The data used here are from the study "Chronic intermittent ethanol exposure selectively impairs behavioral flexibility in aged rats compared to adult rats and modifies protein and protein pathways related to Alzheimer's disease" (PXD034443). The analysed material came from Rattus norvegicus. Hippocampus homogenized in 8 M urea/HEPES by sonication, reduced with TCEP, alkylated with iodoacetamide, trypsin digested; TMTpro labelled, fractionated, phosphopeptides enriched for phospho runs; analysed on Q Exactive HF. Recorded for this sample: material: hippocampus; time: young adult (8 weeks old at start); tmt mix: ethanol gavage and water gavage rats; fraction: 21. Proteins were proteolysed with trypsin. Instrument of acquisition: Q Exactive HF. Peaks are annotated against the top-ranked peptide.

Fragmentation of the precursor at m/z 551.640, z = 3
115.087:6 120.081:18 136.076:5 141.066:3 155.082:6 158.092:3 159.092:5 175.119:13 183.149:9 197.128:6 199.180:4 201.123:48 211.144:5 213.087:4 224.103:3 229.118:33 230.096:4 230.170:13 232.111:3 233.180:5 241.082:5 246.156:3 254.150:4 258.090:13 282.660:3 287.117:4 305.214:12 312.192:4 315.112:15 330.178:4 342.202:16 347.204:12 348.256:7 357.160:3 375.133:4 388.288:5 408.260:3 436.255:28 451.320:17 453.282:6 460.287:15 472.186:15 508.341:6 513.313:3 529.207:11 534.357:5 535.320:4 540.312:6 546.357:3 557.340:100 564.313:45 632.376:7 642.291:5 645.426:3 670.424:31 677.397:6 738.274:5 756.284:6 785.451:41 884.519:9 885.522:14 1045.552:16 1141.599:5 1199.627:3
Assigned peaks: 155.082 internal-GP, 158.092 y1-NH3, 175.119 y1, 183.149 internal-LP-CO, 201.123 a2, 211.144 internal-LP, 229.118 b2, 230.096 internal-PC[+57.0215]-CO, 246.156 y2, 258.090 internal-PC[+57.0215], 312.192 internal-PLT, 315.112 internal-GPC[+57.0215], 330.178 y3-NH3, 342.202 b3, 347.204 y3, 357.160 internal-PC[+57.0215]V, 375.133 internal-C[+57.0215]VD, 460.287 y4, 472.186 internal-PC[+57.0215]VD, 540.312 y5-NH3, 557.340 y5, 670.424 y6, 785.451 y7, 884.519 y8, 1141.599 y10
First choice: DLLLGPC[+57.0215]VDLPLTAR
Certainty: firm
Elemental formula: C73H125N19O22S | Backbone bonds with an ion: 11 of 14 | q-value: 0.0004 | Protein: Rho guanine nucleotide exchange factor 2 (Arhgef2, Q5FVC2) | Protein positions: 668-682 | Organism: Rattus norvegicus | Neutral mass: 1651.898 Da | Order not fixed by the main ion series: D1-L2, L4-G5, P6-C7